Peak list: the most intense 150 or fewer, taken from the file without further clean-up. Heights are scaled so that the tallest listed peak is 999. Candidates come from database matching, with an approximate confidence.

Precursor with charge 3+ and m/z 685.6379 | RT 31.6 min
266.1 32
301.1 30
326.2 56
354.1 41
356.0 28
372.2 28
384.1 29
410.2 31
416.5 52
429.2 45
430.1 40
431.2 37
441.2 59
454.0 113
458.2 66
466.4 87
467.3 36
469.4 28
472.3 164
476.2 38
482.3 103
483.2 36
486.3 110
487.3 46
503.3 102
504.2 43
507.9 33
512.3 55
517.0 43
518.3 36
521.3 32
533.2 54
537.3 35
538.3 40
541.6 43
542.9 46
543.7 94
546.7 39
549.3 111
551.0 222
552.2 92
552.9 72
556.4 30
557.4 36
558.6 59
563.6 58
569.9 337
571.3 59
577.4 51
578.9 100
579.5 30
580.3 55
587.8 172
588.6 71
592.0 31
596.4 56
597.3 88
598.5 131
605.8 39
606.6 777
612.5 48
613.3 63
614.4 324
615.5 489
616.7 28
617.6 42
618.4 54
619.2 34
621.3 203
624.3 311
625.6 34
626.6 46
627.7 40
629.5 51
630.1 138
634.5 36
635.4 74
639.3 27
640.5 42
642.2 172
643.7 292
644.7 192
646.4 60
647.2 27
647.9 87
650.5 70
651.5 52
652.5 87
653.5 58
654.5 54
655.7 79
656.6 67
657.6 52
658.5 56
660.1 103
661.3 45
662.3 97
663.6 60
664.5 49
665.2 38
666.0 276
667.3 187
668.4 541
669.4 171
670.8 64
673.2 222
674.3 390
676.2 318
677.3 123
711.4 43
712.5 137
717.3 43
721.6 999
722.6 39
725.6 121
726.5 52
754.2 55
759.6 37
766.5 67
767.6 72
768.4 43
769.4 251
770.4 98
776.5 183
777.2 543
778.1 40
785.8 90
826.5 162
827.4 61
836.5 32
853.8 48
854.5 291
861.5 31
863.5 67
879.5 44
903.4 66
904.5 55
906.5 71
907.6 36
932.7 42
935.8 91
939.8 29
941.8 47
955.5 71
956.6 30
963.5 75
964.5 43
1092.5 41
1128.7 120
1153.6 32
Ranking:
1. ANYHQPDEHGHYGPYGGR - 0.99
Mods: none; Calculated monoisotopic mass: 2053.8779 Da; Intensity explained: 37%; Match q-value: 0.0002; Taxon: Acidithiobacillus caldus
Assigned peaks: 549.3 y5, 606.6 y6, 769.4 y7, 906.5 y8, 454.0 y8(2+), 963.5 y9, 482.3 y9(2+), 551.0 y10(2+), 615.5 y11(2+), 673.2 y12(2+), 721.6 y13(2+), 785.8 y14(2+), 569.9 y15(3+), 935.8 y16(2+), 624.3 y16(3+), 662.3 y17(3+), 486.3 b4, 614.4 b5, 711.4 b6, 826.5 b7, 955.5 b8, 1092.5 b9, 725.6 b12(2+), 503.3 b13(3+), 597.3 b5-17, 487.3 b4 13C, 770.4 y7 13C, 827.4 b7 13C, 907.6 y8 13C, 956.6 b8 13C, 964.5 y9 13C

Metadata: The sample was prepared from Acidithiobacillus caldus. Sample conditions: strain: DSM 8584; genome: GCF_000175575.2; setting: axenic continuous culture, 38 °C; medium: Mackintosh basal salt medium with 5 mM potassium tetrathionate, pH 2.0. Peptides were generated by digestion with trypsin. The instrument was LTQ Orbitrap Elite, and the fragmentation method was CID. Fragment masses are of low resolution, good to about 0.5 m/z.